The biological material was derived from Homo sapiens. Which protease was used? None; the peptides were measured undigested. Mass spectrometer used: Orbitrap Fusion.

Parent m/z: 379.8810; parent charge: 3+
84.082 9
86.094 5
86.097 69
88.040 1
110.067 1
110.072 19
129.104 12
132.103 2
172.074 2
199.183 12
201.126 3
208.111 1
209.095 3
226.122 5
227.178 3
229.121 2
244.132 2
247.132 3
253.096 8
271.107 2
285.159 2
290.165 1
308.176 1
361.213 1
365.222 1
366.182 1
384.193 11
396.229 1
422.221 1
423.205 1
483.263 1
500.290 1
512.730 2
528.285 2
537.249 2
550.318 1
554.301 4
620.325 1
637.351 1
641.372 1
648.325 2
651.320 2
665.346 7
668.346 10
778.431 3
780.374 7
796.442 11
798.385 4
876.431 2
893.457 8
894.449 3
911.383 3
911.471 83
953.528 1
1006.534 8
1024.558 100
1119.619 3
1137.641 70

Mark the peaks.
132.10 (y1+); 247.13 (y2+); 384.19 (y3+); 554.30 (y5+); 668.35 (y6+); 796.44 (y7+); 911.47 (y8+); 1024.56 (y9+); 227.18 (b2+); 641.37 (b6+); 229.12 (y2-H2O+); 366.18 (y3-H2O+); 651.32 (y6-NH3+); 778.43 (y7-H2O+); 893.46 (y8-H2O+); 894.45 (y8-NH3+); 199.18 (a2+); 1137.64 (p+); 172.07 (internal-NG); 244.13 (internal-DK); 253.10 (internal-HD); 285.16 (internal-NGI); 308.18 (internal-GIH); 422.22 (internal-NGIH); 423.21 (internal-GIHD); 84.08 (immonium K-NH3); 86.10 (immonium L/I); 88.04 (immonium D); 110.07 (immonium H)

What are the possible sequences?
  IIDKNGIHDL: 0.99

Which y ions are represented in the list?
y1, y2, y3, y5, y6, y7, y8 and y9.